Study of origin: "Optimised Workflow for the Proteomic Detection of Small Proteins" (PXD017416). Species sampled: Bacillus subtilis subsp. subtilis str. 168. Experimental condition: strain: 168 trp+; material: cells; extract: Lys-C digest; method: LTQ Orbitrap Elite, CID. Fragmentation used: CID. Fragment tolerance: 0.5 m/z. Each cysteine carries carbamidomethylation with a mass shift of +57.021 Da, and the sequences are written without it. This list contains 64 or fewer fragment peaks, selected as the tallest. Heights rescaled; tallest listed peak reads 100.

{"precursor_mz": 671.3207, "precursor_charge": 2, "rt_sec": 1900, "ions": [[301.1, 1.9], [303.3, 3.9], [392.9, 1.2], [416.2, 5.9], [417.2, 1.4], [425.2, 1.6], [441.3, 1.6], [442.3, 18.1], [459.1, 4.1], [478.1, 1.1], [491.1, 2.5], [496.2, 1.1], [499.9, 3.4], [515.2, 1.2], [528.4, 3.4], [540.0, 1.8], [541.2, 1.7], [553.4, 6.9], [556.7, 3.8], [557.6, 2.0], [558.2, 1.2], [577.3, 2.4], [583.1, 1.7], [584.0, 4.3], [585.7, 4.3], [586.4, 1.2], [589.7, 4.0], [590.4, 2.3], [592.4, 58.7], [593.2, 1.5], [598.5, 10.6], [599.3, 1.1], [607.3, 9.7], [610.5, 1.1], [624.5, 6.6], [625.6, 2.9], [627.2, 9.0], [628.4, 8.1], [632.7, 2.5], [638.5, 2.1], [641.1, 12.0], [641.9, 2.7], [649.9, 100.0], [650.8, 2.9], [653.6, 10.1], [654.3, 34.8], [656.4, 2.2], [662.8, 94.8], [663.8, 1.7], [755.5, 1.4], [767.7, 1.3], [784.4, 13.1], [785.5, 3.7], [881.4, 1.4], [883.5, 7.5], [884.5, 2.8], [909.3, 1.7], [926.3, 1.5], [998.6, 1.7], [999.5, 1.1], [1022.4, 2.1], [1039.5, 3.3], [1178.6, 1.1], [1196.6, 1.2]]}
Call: [Carbamyl]-DANDVCAHIRK
ID confidence: 0.85
Chemical formula: C53H88N20O19S
Monoisotopic mass: 1340.6255 Da
Mass error: +1.0 ppm
Source protein: Triosephosphate isomerase (tpiA, P27876)
Taxon: Bacillus subtilis
Observed mass: 1340.627 Da
Identified fragments: 303.3 = y(2) +RK | 416.2 = y(3) +I | 553.4 = y(4) +H | 624.5 = y(5) +A | 784.4 = y(6) +C | 883.5 = y(7) +V | 442.3 = y(7)(2+) | 499.9 = y(8)(2+) +D | 556.7 = y(9)(2+) +N | 592.4 = y(10)(2+) +A | 459.1 = b(4) | 558.2 = b(5) +V | 926.3 = b(8) +CAH | 1039.5 = b(9) +I | 598.5 = b(10)(2+) +R | 607.3 = y(5)-NH3 | 1022.4 = b(9)-NH3 | 417.2 = y(3) M+1 | 625.6 = y(5) M+1 | 785.5 = y(6) M+1 | 884.5 = y(7) M+1